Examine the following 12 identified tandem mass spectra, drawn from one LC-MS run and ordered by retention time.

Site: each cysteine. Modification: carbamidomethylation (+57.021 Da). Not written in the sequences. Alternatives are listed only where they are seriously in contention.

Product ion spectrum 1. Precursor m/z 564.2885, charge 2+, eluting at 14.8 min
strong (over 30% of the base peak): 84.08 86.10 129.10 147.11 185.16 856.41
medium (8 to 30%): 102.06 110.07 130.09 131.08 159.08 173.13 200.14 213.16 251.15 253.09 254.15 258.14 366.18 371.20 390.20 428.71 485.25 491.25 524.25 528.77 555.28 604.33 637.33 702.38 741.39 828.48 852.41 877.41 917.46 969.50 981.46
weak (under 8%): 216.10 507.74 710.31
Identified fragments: 147.11 (y1) | 390.20 (y3) | 491.25 (y4) | 604.33 (y5) | 741.39 (y6) | 371.20 (y6²⁺) | 856.41 (y7) | 428.71 (y7²⁺) | 969.50 (y8) | 485.25 (y8²⁺) | 528.77 (y9²⁺) | 159.08 (b2) | 524.25 (b5) | 637.33 (b6) | 852.41 (b8) | 981.46 (b9) | 129.10 (y1-H2O) | 130.09 (y1-NH3) | 258.14 (y2-H2O) | 254.15 (b3-H2O) | 131.08 (a2) | 555.28 (prec-H2O²⁺) | 216.10 (int TN) | 251.15 (int HL) | 253.09 (int DH) | 366.18 (int IDH) | 84.08 (immonium K-NH3) | 86.10 (immonium L/I) | 102.06 (immonium E) | 110.07 (immonium H)
Leading candidate: ASIDHLTNEK (99%)
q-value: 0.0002
Measured neutral mass: 1126.562 Da

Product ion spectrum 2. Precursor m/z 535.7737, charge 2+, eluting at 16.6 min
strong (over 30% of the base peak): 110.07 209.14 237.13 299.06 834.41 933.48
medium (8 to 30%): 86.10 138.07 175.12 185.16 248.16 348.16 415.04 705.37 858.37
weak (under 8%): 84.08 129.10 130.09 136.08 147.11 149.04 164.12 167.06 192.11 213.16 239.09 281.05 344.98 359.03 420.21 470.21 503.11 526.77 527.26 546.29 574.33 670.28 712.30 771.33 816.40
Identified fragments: 175.12 (y1) | 574.33 (y5) | 705.37 (y6) | 834.41 (y7) | 933.48 (y8) | 237.13 (b2) | 712.30 (b6) | 816.40 (y7-H2O) | 348.16 (b3-H2O) | 209.14 (a2) | 526.77 (prec-H2O²⁺) | 527.26 (prec-NH3²⁺) | 86.10 (immonium L/I) | 110.07 (immonium H)
Leading candidate: HVEMTNIAR (99%)
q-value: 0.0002
Measured neutral mass: 1069.533 Da

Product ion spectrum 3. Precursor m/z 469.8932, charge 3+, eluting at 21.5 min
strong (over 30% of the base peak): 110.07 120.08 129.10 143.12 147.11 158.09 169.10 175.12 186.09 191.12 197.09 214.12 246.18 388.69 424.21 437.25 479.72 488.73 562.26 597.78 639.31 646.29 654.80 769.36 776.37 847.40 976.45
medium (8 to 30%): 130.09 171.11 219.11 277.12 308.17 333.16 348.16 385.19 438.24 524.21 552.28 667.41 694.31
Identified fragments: 175.12 (y1) | 437.25 (y3) | 552.28 (y4) | 639.31 (y5) | 776.37 (y6) | 388.69 (y6²⁺) | 847.40 (y7) | 424.21 (y7²⁺) | 976.45 (y8) | 488.73 (y8²⁺) | 562.26 (y9²⁺) | 597.78 (y10²⁺) | 654.80 (y11²⁺) | 214.12 (b2) | 769.36 (b7) | 158.09 (y1-NH3) | 479.72 (y8-H2O²⁺) | 646.29 (y11-NH3²⁺) | 197.09 (b2-NH3) | 186.09 (int NA) | 191.12 (int AF-CO) | 219.11 (int AF) | 277.12 (int FE) | 333.16 (int NAF) | 348.16 (int AFE) | 110.07 (immonium H) | 120.08 (immonium F)
Leading candidate: VNAFEAHSDYVR (99%)
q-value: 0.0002
Measured neutral mass: 1406.658 Da

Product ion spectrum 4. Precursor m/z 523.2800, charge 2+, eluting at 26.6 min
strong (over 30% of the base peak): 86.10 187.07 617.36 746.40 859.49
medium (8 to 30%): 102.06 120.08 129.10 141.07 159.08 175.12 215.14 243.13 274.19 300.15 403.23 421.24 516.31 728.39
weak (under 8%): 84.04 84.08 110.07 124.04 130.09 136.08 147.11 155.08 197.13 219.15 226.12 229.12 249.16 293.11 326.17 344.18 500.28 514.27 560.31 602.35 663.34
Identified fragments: 175.12 (y1) | 274.19 (y2) | 403.23 (y3) | 516.31 (y4) | 617.36 (y5) | 746.40 (y6) | 859.49 (y7) | 187.07 (b2) | 300.15 (b3) | 728.39 (y6-H2O) | 421.24 (y7-H2O²⁺) | 159.08 (a2) | 514.27 (prec-H2O²⁺) | 197.13 (int TL-H2O) | 215.14 (int TL) | 229.12 (int EV) | 243.13 (int EL) | 326.17 (int LET-H2O) | 344.18 (int LET) | 84.04 (immonium E-H2O) | 86.10 (immonium L/I) | 102.06 (immonium E)
Leading candidate: GELETLEVR (99%)
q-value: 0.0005
Measured neutral mass: 1044.545 Da

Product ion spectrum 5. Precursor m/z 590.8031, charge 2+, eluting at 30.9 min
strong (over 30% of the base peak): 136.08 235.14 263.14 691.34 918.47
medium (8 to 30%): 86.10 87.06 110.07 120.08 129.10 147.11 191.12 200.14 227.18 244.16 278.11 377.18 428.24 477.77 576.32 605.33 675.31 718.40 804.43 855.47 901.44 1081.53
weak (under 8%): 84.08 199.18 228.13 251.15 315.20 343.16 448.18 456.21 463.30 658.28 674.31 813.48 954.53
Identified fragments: 147.11 (y1) | 244.16 (y2) | 315.20 (y3) | 576.32 (y5) | 691.34 (y6) | 804.43 (y7) | 918.47 (y8) | 1081.53 (y9) | 263.14 (b2) | 377.18 (b3) | 129.10 (y1-H2O) | 674.31 (y6-NH3) | 901.44 (y8-NH3) | 235.14 (a2) | 200.14 (int NI-CO) | 228.13 (int NI) | 278.11 (int YN) | 343.16 (int NID) | 448.18 (int DFNA) | 84.08 (immonium K-NH3) | 86.10 (immonium L/I) | 87.06 (immonium N) | 120.08 (immonium F) | 136.08 (immonium Y)
Leading candidate: VYNIDFNAPK (99%)
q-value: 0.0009
Measured neutral mass: 1179.592 Da
Looks chimeric with: ILVHLLETSR [z=2] - 227.18 (b2) | 463.30 (b4) | 605.33 (y5) | 718.40 (y6) | 855.47 (y7)

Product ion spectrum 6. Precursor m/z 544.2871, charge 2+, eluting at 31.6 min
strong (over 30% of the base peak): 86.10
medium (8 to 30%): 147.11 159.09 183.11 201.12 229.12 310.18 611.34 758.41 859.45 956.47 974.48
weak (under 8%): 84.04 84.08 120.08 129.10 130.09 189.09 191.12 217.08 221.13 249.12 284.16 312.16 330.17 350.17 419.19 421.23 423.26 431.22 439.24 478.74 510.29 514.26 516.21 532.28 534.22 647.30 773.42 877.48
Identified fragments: 147.11 (y1) | 310.18 (y2) | 423.26 (y3) | 510.29 (y4) | 611.34 (y5) | 758.41 (y6) | 859.45 (y7) | 974.48 (y8) | 229.12 (b2) | 330.17 (b3) | 129.10 (y1-H2O) | 130.09 (y1-NH3) | 421.23 (y7-H2O²⁺) | 956.47 (y8-H2O) | 478.74 (y8-H2O²⁺) | 312.16 (b3-H2O) | 647.30 (b6-H2O) | 201.12 (a2) | 189.09 (int TS) | 217.08 (int DT) | 221.13 (int TF-CO) | 249.12 (int TF) | 350.17 (int TFT) | 84.08 (immonium K-NH3) | 86.10 (immonium L/I) | 120.08 (immonium F)
Leading candidate: IDTFTSIYK (99%)
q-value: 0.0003
Measured neutral mass: 1086.560 Da

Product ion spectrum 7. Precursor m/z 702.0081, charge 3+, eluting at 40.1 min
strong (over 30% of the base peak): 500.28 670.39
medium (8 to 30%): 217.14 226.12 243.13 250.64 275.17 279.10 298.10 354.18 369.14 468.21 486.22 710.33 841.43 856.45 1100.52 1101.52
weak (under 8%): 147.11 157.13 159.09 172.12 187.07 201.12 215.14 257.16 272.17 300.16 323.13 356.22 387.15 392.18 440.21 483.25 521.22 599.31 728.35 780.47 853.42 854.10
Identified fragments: 147.11 (y1) | 275.17 (y2) | 500.28 (y4) | 250.64 (y4²⁺) | 670.39 (y6) | 856.45 (y8) | 1100.52 (y10) | 187.07 (b2) | 387.15 (b4) | 486.22 (b5) | 599.31 (b6) | 728.35 (b7) | 841.43 (b8) | 257.16 (y2-H2O) | 483.25 (y4-NH3) | 298.10 (b3-H2O) | 369.14 (b4-H2O) | 468.21 (b5-H2O) | 710.33 (b7-H2O) | 215.14 (int LE-CO) | 226.12 (int PQ) | 243.13 (int LE) | 279.10 (int YD) | 300.16 (int EAV) | 354.18 (int PQQ) | 356.22 (int LEL) | 392.18 (int LYD) | 521.22 (int ELYD) | 1101.52 (y10+i)
Leading candidate: EGEAVLELYDEGEGLPQQK (99%)
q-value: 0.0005
Measured neutral mass: 2103.002 Da

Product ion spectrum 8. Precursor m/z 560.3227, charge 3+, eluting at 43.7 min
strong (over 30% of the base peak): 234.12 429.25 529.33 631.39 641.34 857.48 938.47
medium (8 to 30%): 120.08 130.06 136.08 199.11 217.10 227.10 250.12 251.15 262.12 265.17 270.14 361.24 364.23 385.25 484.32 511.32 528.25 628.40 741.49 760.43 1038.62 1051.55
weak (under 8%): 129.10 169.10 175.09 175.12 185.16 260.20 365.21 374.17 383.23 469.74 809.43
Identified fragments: 260.20 (y2) | 361.24 (y3) | 529.33 (y5) | 265.17 (y5²⁺) | 628.40 (y6) | 741.49 (y7) | 1038.62 (y10) | 528.25 (b4) | 641.34 (b5) | 809.43 (b7) | 938.47 (b8) | 469.74 (b8²⁺) | 1051.55 (b9) | 129.10 (y1-H2O) | 511.32 (y5-H2O) | 374.17 (b3-NH3) | 250.12 (a2) | 169.10 (int PA) | 251.15 (int LH) | 270.14 (int PAT) | 364.23 (int LHL) | 383.23 (int PATL) | 136.08 (immonium Y)
Leading candidate: NYLHLPAEIVPATLK (99%)
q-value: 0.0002
Measured neutral mass: 1677.946 Da

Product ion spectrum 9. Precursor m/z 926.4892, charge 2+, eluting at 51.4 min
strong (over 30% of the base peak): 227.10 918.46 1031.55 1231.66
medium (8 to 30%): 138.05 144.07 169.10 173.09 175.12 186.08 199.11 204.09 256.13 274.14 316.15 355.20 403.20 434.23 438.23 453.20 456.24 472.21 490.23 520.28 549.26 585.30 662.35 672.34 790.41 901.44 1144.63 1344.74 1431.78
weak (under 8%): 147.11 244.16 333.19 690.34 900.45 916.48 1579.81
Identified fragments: 175.12 (y1) | 333.19 (y3) | 434.23 (y4) | 549.26 (y5) | 662.35 (y6) | 790.41 (y7) | 918.46 (y8) | 1031.55 (y9) | 1144.63 (y10) | 1231.66 (y11) | 1344.74 (y12) | 1431.78 (y13) | 173.09 (b2) | 274.14 (b3) | 900.45 (y8-H2O) | 901.44 (y8-NH3) | 256.13 (b3-H2O) | 403.20 (b4-H2O) | 490.23 (b5-H2O) | 690.34 (b7-H2O)
Leading candidate: TATFSISILQQIDTSAR (90%)
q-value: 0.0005
Measured neutral mass: 1850.964 Da

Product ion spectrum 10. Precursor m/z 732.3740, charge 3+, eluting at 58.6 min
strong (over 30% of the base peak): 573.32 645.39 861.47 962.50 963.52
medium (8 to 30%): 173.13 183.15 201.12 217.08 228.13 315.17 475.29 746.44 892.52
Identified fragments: 475.29 (y4) | 645.39 (y6) | 746.44 (y7) | 861.47 (y8) | 962.50 (y9) | 201.12 (b2) | 315.17 (b3) | 173.13 (a2) | 217.08 (int TD) | 228.13 (int LN)
Leading candidate: SLNLEEFTEGITDTGLNLTK (90%)
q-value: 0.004
Measured neutral mass: 2194.100 Da

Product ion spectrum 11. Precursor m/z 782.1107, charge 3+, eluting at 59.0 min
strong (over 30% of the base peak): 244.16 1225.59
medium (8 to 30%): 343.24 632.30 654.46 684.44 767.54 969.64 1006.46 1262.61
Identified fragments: 244.16 (y2) | 343.24 (y3) | 654.46 (y6) | 767.54 (y7) | 969.64 (y9) | 1262.61 (b10)
Leading candidate: KEHFILDSEYLTTLLVVVPK (90%)
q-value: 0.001
Measured neutral mass: 2343.310 Da

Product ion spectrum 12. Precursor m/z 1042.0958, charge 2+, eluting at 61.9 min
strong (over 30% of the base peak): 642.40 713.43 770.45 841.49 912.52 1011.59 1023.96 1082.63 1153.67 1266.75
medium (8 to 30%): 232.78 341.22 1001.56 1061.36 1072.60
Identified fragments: 642.40 (y6) | 713.43 (y7) | 770.45 (y8) | 841.49 (y9) | 912.52 (y10) | 1011.59 (y11) | 1082.63 (y12) | 1153.67 (y13) | 1266.75 (y14) | 341.22 (b3) | 1001.56 (b9) | 1072.60 (b10)
Leading candidate: LVQIEYALAAVAAGAPSIGIR (99%)
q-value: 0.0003
Measured neutral mass: 2082.177 Da

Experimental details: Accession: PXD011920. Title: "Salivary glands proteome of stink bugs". Comparative proteomics of salivary glands from two phytophagous stink bugs, the invasive brown marmorated stink bug and the native southern green stink bug, to characterise salivary proteins potentially involved in plant-insect interactions. Salivary glands were dissected from mature females of each species and analysed by LC-MS/MS. Salivary glands of four mature females per species dissected, sonicated in extraction buffer, centrifuged; reduced, alkylated, 2D Clean-Up Kit, in-solution trypsin digestion; nanoLC-ESI Q Exactive Plus, positive mode. Sample details: material: salivary glands (mature females); extract: soluble protein, trypsin digest. Peptides were generated by digestion with trypsin. The measurements were made on Q Exactive Plus.